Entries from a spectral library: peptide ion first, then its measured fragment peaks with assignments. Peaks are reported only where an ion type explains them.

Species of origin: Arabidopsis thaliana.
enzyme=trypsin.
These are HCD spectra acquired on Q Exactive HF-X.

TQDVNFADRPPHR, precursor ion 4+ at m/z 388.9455
110.071;10 Imm-H
112.087;10 Imm-R-NH3
120.081;100 Imm-F
157.108;4 y1-H2O
158.093;12 y1-NH3
175.119;84 y1
202.120;5 a2
230.112;10 b2
253.645;5 y4²⁺
323.184;5 y5-NH3²⁺
331.696;24 y5²⁺
343.169;4 internal ADR
345.140;17 b3
409.229;6 y3
416.213;6 y7-NH3²⁺
424.728;26 y7²⁺
444.208;5 b4
498.264;11 y8²⁺
506.284;20 y4
546.771;17 y9-NH3²⁺
555.284;5 y9²⁺
Probability: 99%

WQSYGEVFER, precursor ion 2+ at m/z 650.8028
101.071;4 Imm-Q
112.087;3 Imm-R-NH3
120.081;9 Imm-F
136.076;100 Imm-Y
158.092;3 y1-NH3
159.091;31 Imm-W
175.119;18 y1
298.117;10 b2-NH3
315.145;4 b2
550.297;4 y4
736.366;8 y6
899.422;5 y7
986.458;20 y8
1097.493;8 y9-NH3
Probability: 99%

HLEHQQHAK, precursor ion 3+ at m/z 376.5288
101.071;3 Imm-Q
110.072;100 Imm-H
129.102;13 y1-H2O
130.086;5 y1-NH3
147.113;4 y1
209.103;3 internal HA
218.150;3 y2
223.155;5 a2
251.151;7 b2
259.130;1 b4²⁺
266.124;1 internal HQ
323.161;1 b5²⁺
355.209;2 y3
362.183;6 b3-H2O
370.853;1 precursor-NH3³⁺
374.697;2 y6²⁺
380.193;3 b3
387.187;2 b6²⁺
447.209;1 b7-NH3²⁺
489.256;1 a4
517.252;2 b4
611.325;1 y5
645.309;2 b5
773.367;4 b6
Probability: 99%